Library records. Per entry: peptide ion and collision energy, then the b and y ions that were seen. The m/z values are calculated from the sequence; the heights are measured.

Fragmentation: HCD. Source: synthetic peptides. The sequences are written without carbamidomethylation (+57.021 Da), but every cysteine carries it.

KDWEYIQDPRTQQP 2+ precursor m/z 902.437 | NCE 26
[
244.1292 Th / 6 y2
430.2085 Th / 4 b3
559.2511 Th / 5 b4
722.3144 Th / 7 b5
726.3893 Th / 100 y6
780.8757 Th / 4 y12^2
835.3985 Th / 12 b6
838.3892 Th / 3 y13^2
841.4163 Th / 7 y7
844.9050 Th / 32 b13^2
963.4570 Th / 6 b7
969.4749 Th / 14 y8
1078.4840 Th / 49 b8
1082.5588 Th / 10 y9
1245.6222 Th / 7 y10
]

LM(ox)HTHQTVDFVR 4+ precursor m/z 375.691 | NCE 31
[
175.1190 Th / 100 y1
211.1315 Th / 6 y3^2
255.4551 Th / 2 b6^3
261.1267 Th / 9 b2
274.1874 Th / 94 y2
318.6497 Th / 6 b5^2
382.6790 Th / 45 b6^2
398.1856 Th / 4 b3
421.2558 Th / 88 y3
433.2029 Th / 32 b7^2
499.2333 Th / 6 b4
536.2827 Th / 84 y4
540.2505 Th / 7 b9^2
636.2922 Th / 12 b5
764.3508 Th / 5 b6
1079.4939 Th / 2 b9
]

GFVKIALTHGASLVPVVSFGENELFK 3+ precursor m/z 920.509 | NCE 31
[
147.1128 Th / 6 y1
147.5943 Th / 2 y2^2
205.0972 Th / 14 b2
294.1812 Th / 6 y2
304.1656 Th / 12 b3
407.2653 Th / 4 y3
432.2605 Th / 3 b4
484.2898 Th / 8 b9^2
512.8005 Th / 13 b10^2
545.3446 Th / 9 b5
548.3191 Th / 24 b11^2
591.8351 Th / 58 b12^2
616.3817 Th / 5 b6
648.3771 Th / 34 b13^2
650.3508 Th / 10 y5
683.3561 Th / 23 y12^2
697.9114 Th / 28 b14^2
729.4658 Th / 4 b7
732.8903 Th / 4 y13^2
746.4377 Th / 8 b15^2
779.3934 Th / 4 y6
795.9719 Th / 4 b16^2
830.5134 Th / 4 b8
836.4149 Th / 19 y7
965.5071 Th / 4 y18^2
983.4833 Th / 14 y8
1070.5153 Th / 35 y9
1095.6310 Th / 4 b11
1164.6335 Th / 5 y22^2
1169.5837 Th / 32 y10
1182.6630 Th / 5 b12
1268.6521 Th / 7 y11
1295.7471 Th / 11 b13
1365.7048 Th / 100 y12
1394.8154 Th / 30 b14
1464.7733 Th / 6 y13
]

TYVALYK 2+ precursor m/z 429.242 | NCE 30
[
147.1128 Th / 17 y1
265.1183 Th / 35 b2
297.1865 Th / 2 y5^2
310.1761 Th / 42 y2
364.1867 Th / 3 b3
378.7182 Th / 2 y6^2
423.2602 Th / 16 y3
494.2973 Th / 41 y4
593.3657 Th / 100 y5
756.4291 Th / 19 y6
]

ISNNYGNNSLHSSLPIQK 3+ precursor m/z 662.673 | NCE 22
[
147.1128 Th / 2 y1
201.1234 Th / 17 b2
275.1714 Th / 2 y2
315.1663 Th / 3 b3
429.2092 Th / 9 b4
455.2613 Th / 7 y8^2
485.3082 Th / 7 y4
555.3193 Th / 3 y10^2
592.2725 Th / 11 b5
598.3923 Th / 1 y5
607.7811 Th / 2 b11^2
612.3408 Th / 5 y11^2
669.3622 Th / 9 y12^2
685.4243 Th / 2 y6
697.8730 Th / 100 y13^2
751.3552 Th / 2 b14^2
772.4564 Th / 5 y7
779.4046 Th / 54 y14^2
836.4261 Th / 40 y15^2
856.4235 Th / 1 b16^2
893.4476 Th / 75 y16^2
909.5153 Th / 4 y8
920.4528 Th / 3 b17^2
936.9636 Th / 83 y17^2
1022.5993 Th / 1 y9
1557.8020 Th / 1 y14
]

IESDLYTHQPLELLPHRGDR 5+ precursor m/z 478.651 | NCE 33
[
175.1190 Th / 22 y1
243.1339 Th / 32 b2
246.4649 Th / 7 y6^3
284.1596 Th / 2 y7^3
290.1459 Th / 2 y2
320.6673 Th / 6 y5^2
347.1674 Th / 4 y3
369.1937 Th / 100 y6^2
425.7357 Th / 20 y7^2
445.1929 Th / 8 b4
482.2778 Th / 36 y8^2
523.2866 Th / 6 y13^3
544.2563 Th / 12 b9^2
546.7991 Th / 45 y9^2
556.9691 Th / 6 y14^3
558.2770 Th / 3 b5
592.7828 Th / 4 b10^2
603.3411 Th / 5 y10^2
611.3236 Th / 5 y15^3
649.0182 Th / 2 y16^3
651.8675 Th / 30 y11^2
715.8968 Th / 10 y12^2
721.3403 Th / 4 b6
737.3801 Th / 3 y6
784.4262 Th / 4 y13^2
1087.5055 Th / 6 b9
1184.5582 Th / 4 b10
1426.6849 Th / 2 b12
]

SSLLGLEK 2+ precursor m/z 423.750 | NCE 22
[
147.1128 Th / 7 y1
175.0713 Th / 48 b2
276.1554 Th / 6 y2
280.1761 Th / 1 y5^2
288.1554 Th / 27 b3
336.7182 Th / 19 y6^2
380.2342 Th / 7 y7^2
389.2395 Th / 4 y3
401.2395 Th / 9 b4
446.2609 Th / 77 y4
458.2609 Th / 1 b5
559.3450 Th / 92 y5
571.3450 Th / 1 b6
672.4291 Th / 100 y6
700.3876 Th / 1 b7
759.4611 Th / 17 y7
]

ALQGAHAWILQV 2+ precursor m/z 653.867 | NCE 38
[
118.0863 Th / 14 y1
185.1284 Th / 12 b2
246.1448 Th / 21 y2
313.1870 Th / 4 b3
359.2289 Th / 4 y3
370.2085 Th / 4 b4
418.2141 Th / 3 b8^2
441.2456 Th / 7 b5
578.3045 Th / 51 b6
595.3275 Th / 2 b11^2
649.3416 Th / 94 b7
835.4210 Th / 100 b8
948.5050 Th / 68 b9
1061.5891 Th / 11 b10
]

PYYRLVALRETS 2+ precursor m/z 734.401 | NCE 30
[
106.0499 Th / 12 y1
207.0975 Th / 32 y2
261.1234 Th / 63 b2
432.2423 Th / 13 b7^2
492.2412 Th / 28 y4
566.8349 Th / 93 b9^2
580.2878 Th / 37 b4
604.3433 Th / 34 y10^2
605.3253 Th / 24 y5
631.3562 Th / 71 b10^2
676.3624 Th / 69 y6
681.8801 Th / 100 b11^2
685.8750 Th / 19 y11^2
775.4308 Th / 54 y7
792.4403 Th / 43 b6
863.4774 Th / 25 b7
888.5149 Th / 60 y8
976.5615 Th / 45 b8
]

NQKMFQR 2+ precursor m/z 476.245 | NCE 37
[
175.1190 Th / 48 y1
243.1088 Th / 11 b2
303.1775 Th / 11 y2
355.1943 Th / 11 y5^2
450.2459 Th / 58 y3
581.2864 Th / 100 y4
709.3814 Th / 76 y5
]

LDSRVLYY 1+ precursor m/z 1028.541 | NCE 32
[
229.1183 Th / 2 b2
316.1503 Th / 1 b3
345.1445 Th / 2 y2
472.2514 Th / 7 b4
557.2970 Th / 1 y4
571.3198 Th / 2 b5
684.4039 Th / 2 b6
713.3981 Th / 1 y5
800.4301 Th / 100 y6
847.4672 Th / 5 b7
915.4570 Th / 1 y7
]